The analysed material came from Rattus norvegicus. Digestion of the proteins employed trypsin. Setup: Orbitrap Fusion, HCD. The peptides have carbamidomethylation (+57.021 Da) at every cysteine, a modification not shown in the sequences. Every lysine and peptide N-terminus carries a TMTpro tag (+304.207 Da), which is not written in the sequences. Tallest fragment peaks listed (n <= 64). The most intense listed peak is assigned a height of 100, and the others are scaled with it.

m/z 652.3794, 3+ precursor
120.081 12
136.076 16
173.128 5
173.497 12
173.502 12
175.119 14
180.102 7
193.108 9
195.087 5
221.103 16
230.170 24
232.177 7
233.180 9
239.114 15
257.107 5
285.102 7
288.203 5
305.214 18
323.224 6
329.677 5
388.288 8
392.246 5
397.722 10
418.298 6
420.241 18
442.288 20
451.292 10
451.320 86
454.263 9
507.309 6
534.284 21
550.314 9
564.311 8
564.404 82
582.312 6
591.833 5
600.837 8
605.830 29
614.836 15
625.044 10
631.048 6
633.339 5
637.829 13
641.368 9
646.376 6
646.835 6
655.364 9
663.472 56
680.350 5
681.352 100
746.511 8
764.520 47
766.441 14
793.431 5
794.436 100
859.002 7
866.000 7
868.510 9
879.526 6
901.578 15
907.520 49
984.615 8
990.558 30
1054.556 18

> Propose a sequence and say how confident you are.
1) DGGFLLM[+15.9949]HTVLK, probability 0.99

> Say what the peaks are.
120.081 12 immonium F
136.076 16 unassigned
173.128 5 unassigned
173.497 12 unassigned
173.502 12 unassigned
175.119 14 unassigned
180.102 7 unassigned
193.108 9 unassigned
195.087 5 unassigned
221.103 16 internal-HT-H2O
230.170 24 unassigned
232.177 7 unassigned
233.180 9 unassigned
239.114 15 internal-HT
257.107 5 internal-M[+15.9949]H-CO
285.102 7 internal-M[+15.9949]H
288.203 5 unassigned
305.214 18 intact tag
323.224 6 unassigned
329.677 5 unassigned
388.288 8 unassigned
392.246 5 a1
397.722 10 unassigned
418.298 6 unassigned
420.241 18 b1
442.288 20 y5-H2O 2+
451.292 10 y5 2+
451.320 86 y1
454.263 9 unassigned
507.309 6 unassigned
534.284 21 b3
550.314 9 unassigned
564.311 8 unassigned
564.404 82 y2
582.312 6 unassigned
591.833 5 unassigned
600.837 8 unassigned
605.830 29 unassigned
614.836 15 unassigned
625.044 10 unassigned
631.048 6 parent-CH4SO 3+
633.339 5 unassigned
637.829 13 b9-H2O 2+
641.368 9 unassigned
646.376 6 parent-H2O 3+
646.835 6 b9 2+
655.364 9 unassigned
663.472 56 y3
680.350 5 unassigned
681.352 100 b4
746.511 8 y4-H2O
764.520 47 y4
766.441 14 a5
793.431 5 unassigned
794.436 100 b5
859.002 7 unassigned
866.000 7 unassigned
868.510 9 unassigned
879.526 6 a6
901.578 15 y5
907.520 49 b6
984.615 8 y6-CH4SO
990.558 30 b7-CH4SO
1054.556 18 b7

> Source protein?
Fatty acid synthase (Fasn, P12785), residues 1333 to 1344.

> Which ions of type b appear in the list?
b1, b3, b4, b5, b6, b7 and b9.

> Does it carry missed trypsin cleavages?
Zero missed sites.